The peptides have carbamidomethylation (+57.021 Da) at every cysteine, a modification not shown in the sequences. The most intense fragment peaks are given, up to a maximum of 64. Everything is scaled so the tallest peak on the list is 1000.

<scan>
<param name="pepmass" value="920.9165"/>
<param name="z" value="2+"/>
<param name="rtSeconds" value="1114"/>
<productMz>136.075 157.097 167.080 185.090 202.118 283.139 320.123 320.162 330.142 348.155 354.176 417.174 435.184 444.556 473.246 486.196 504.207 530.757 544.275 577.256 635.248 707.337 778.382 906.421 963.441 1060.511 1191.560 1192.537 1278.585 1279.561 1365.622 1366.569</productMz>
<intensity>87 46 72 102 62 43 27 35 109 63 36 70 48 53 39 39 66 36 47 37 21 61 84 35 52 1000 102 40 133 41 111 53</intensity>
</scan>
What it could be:
#1 GAPSYSSMPGQAYAGSGPR (90%)
Mods: none | Error: -1.4 ppm | Cleavages seen: 8 of 18 | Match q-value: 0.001 | Species: Phaeodactylum tricornutum | Measured neutral mass: 1839.818 Da | Residues the ladder does not order: G1-Y5, P9-Q11, G15-R19
Peak assignments: 136.075 = immonium Y; 157.097 = int PS-CO; 167.080 = int PS-H2O; 185.090 = int PS; 283.139 = int PGQ; 330.142 = int PSY-H2O; 348.155 = int PSY; 354.176 = int PGQA; 435.184 = int PSYS; 473.246 = y5; 530.757 = y11^2; 544.275 = y6; 707.337 = y7; 778.382 = y8; 1060.511 = y11; 1191.560 = y12; 1278.585 = y13; 1279.561 = b13-H2O; 1365.622 = y14

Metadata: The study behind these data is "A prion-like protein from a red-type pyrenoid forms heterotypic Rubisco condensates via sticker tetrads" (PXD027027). Source organism: Phaeodactylum tricornutum CCAP 1055/1. Sample details: strain: CCAP 1055/1; material: cells, soluble lysate fraction; extract: anti-Rubisco co-immunoprecipitation; treatment: DSP crosslinking. The protein sample was treated with trypsin for digestion. Acquisition: HCD on Q Exactive.